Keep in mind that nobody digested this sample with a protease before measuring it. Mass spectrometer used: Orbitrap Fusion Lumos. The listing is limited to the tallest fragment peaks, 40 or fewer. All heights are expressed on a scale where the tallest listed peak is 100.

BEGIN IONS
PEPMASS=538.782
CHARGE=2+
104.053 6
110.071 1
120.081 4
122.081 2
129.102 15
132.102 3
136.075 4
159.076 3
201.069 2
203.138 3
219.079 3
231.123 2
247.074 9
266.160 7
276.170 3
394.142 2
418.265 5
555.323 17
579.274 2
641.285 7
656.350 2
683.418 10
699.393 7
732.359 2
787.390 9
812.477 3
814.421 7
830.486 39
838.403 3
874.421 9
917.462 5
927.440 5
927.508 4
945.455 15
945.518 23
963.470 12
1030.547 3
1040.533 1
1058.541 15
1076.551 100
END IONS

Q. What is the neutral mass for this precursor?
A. 1075.549 Da, from (m/z − 1.00728) × 2.

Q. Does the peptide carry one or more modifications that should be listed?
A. None.

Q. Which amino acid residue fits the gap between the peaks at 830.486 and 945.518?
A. Measured gap 115.032 versus residue mass 115.027: a match to aspartate (D).

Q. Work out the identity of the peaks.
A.
y1 +L	132.102
y2 +A	203.138
y4 +KS	418.265
y5 +H	555.323
y6 +K	683.418
y7 +F	830.486
y8 +D	945.518
b2 +MD	247.074
b3 +F	394.142
b6 +KHK	787.390
b7 +S	874.421
b8 +A	945.455
y7-18	812.477
y8-18	927.508
b5-18	641.285
b8-18	927.440
a2	219.079
a8	917.462
precursor	1076.551
internal SA	159.076
internal KH	266.160
internal FK	276.170
immonium M	104.053
immonium H	110.071
immonium F	120.081

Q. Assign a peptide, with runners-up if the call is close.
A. MDFKHKSAL, almost certain

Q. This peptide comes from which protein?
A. Zinc finger and BTB domain-containing protein 6 (ZBTB6, Q15916, Homo sapiens), residues 389 to 397.